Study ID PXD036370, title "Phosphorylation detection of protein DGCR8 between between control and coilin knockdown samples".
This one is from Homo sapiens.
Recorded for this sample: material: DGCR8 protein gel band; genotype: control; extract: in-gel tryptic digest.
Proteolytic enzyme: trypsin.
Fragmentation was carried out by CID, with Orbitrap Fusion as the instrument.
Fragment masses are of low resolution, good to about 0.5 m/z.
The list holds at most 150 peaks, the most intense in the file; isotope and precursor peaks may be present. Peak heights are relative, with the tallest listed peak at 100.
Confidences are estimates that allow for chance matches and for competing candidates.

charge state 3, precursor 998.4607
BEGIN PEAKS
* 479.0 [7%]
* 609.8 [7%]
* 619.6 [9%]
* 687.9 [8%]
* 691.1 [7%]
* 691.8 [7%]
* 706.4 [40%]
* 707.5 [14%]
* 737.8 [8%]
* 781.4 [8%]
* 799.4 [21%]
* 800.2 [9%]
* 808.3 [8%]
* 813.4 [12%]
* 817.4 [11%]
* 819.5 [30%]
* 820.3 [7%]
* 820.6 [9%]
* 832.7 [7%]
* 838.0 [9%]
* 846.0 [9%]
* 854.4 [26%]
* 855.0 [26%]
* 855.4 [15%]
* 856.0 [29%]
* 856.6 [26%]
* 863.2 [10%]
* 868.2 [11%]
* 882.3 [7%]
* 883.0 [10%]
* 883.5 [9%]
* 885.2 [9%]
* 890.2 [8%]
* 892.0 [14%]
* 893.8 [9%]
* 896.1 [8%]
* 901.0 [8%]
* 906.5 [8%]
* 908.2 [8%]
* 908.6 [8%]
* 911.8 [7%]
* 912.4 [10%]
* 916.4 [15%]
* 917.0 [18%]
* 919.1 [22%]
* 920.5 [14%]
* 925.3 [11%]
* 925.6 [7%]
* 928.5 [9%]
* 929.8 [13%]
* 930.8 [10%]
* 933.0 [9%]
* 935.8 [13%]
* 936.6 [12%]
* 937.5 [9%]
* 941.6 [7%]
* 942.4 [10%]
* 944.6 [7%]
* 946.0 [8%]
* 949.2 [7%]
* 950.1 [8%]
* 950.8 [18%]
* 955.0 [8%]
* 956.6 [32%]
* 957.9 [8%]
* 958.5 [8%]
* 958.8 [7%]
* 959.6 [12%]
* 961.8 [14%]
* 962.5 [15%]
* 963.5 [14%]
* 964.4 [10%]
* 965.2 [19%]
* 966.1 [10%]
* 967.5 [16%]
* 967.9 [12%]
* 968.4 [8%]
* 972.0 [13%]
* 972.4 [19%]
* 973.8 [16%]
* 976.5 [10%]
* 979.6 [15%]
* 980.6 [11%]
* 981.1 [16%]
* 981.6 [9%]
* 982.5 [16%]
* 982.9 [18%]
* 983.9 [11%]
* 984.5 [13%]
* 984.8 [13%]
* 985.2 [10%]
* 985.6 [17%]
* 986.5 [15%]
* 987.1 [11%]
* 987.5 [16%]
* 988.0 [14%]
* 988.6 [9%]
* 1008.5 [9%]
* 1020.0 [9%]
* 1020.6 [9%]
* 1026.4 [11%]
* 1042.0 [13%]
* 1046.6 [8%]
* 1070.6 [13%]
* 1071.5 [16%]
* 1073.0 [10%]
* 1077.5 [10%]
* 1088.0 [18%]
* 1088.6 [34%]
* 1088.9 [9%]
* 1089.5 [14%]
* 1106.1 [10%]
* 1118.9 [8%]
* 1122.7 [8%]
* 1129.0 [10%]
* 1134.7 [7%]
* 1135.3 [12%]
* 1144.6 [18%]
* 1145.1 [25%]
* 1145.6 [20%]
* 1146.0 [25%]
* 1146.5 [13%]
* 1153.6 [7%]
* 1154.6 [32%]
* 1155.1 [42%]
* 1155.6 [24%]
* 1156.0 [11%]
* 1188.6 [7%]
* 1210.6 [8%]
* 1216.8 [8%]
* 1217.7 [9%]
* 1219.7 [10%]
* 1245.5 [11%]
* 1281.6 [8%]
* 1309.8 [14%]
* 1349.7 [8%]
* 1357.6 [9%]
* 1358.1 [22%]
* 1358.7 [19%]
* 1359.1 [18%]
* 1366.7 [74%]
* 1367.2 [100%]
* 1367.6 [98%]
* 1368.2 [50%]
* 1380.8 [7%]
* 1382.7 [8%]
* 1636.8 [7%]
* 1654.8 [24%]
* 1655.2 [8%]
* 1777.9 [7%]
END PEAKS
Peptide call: (-17.03)-QTSEEKPKDSEELEYFNHISIEDSR, 90%
Calculated monoisotopic mass: 2992.3574 Da | Precursor error: +1.0 ppm | Bond coverage: 11 of 24 | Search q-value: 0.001 | Protein's organism: Homo sapiens | Precursor neutral mass: 2992.360 Da | Order not fixed by the main ion series: Q1-K6, S10-E14, S20-D23, S24-R25
Fragment ions: 1366.7 is b23++, 706.4 is y6, 1154.6 is y19++, 956.6 is y8, 819.5 is y7, 1144.6 is b19++, 1088.0 is b18++, 962.5 is b16++, 707.5 is y6 iso1, 1070.6 is y9, 1042.0 is y17++, 984.8 is y16++, 1026.4 is b9, 1106.1 is y18++, 1008.5 is b9-H2O, 1217.7 is y10, 737.8 is y18+++, 1380.8 is y11, 479.0 is y8++, 691.1 is y11++, 820.3 is y7 iso1